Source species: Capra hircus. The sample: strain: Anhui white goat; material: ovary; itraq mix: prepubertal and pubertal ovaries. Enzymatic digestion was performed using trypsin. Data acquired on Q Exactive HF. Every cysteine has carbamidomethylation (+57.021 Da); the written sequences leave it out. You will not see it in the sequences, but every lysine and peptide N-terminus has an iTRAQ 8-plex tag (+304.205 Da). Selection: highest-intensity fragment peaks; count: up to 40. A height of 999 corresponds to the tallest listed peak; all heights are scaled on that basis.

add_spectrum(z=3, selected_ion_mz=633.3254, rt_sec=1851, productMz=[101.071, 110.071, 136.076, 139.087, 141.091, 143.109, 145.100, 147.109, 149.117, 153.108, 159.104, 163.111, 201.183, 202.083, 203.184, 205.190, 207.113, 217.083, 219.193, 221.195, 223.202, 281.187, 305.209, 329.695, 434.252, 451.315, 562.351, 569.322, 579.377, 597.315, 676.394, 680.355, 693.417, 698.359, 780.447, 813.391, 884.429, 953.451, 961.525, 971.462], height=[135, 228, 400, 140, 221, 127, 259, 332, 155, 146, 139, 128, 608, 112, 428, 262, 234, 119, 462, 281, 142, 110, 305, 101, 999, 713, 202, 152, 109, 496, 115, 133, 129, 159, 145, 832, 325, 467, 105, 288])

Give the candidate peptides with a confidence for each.
EYTDASFSNQK (very high, 99%)

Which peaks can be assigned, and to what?
101.071  Q immonium
136.076  Y immonium
202.083  internal SN
217.083  internal TD
305.209  cleaved tag
434.252  b1
451.315  y1
562.351  y2-NH3
569.322  a2
579.377  y2
597.315  b2
676.394  y3-NH3
680.355  b3-H2O
693.417  y3
698.359  b3
780.447  y4
813.391  b4
884.429  b5
953.451  b6-H2O
971.462  b6